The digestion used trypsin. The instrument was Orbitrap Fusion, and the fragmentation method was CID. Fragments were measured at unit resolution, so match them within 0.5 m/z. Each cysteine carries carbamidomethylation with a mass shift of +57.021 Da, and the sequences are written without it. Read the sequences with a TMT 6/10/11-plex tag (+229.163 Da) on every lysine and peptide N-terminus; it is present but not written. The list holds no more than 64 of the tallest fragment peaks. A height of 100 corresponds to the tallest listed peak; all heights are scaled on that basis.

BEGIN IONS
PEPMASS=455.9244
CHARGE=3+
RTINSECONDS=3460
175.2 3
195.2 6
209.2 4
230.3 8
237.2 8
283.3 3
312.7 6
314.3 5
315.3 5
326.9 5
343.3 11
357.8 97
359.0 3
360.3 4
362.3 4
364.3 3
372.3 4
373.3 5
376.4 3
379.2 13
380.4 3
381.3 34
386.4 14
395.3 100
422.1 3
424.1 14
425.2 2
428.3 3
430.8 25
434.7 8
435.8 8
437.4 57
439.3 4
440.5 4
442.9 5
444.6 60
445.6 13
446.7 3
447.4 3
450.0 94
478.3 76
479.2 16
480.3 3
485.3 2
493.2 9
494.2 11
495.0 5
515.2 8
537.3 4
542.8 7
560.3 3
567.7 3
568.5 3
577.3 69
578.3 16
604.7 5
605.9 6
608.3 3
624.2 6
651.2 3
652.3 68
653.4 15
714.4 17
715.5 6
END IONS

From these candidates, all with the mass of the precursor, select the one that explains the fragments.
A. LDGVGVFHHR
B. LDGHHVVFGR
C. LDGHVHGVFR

Option B: LDGHHVVFGR. Matched b and y ions per candidate: 4 for A, 14 for B and 10 for C.

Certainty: 99%
Fragment matches:
175.2	y1
315.3	a1
343.3	b1
357.8	y6++
379.2	y3
386.4	b5-H2O++
395.3	b5++
444.6	b6++
450.0	precursor-H2O+++
478.3	y4
479.2	y4 M+1
494.2	b7++
515.2	b3
577.3	y5
578.3	y5 M+1
652.3	b4
653.4	b4 M+1
714.4	y6
715.5	y6 M+1